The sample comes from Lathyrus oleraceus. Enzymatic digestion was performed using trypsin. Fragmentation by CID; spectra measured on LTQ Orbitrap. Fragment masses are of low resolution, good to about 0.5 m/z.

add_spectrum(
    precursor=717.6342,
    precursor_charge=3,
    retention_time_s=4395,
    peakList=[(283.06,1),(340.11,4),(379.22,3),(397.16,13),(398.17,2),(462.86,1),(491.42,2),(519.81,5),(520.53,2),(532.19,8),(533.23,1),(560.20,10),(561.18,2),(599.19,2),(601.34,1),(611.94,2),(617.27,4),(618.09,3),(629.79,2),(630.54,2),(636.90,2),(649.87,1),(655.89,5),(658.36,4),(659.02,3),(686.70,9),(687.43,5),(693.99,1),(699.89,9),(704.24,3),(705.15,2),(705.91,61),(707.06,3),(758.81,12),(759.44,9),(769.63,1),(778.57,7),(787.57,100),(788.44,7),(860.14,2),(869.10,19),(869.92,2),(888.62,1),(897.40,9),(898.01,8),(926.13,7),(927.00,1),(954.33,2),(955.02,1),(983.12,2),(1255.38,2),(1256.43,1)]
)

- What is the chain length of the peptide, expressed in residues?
  Residues: 25.

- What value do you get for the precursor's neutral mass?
  The m/z less the proton mass (1.00728), all multiplied by 3, is 2149.881 Da.

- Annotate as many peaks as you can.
  629.79  y13++
658.36  y14++
686.70  y15++
758.81  y17++
787.57  y18++
869.10  y19++
897.40  y20++
926.13  y21++
636.90  y22+++
983.12  y23++
655.89  y23+++
340.11  b5-H2O
397.16  b6-H2O
560.20  b7-H2O
617.27  b8-H2O
704.24  b9-H2O
398.17  b6-H2O isotope
561.18  b7-H2O isotope
705.15  b9-H2O isotope

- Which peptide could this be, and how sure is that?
  EGGGGGYGSGGGGYGGGGYGGSRDR
Confidence: 99%

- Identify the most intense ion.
  m/z: 787.57 | Ion: y18++ | Description: the last 18 residues (GSGGGGYGGGGYGGSRDR), charge 2+

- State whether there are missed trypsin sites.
  1 left uncut: after R23.

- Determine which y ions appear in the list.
  y13, y14, y15, y17, y18, y19, y20, y21, y22 and y23.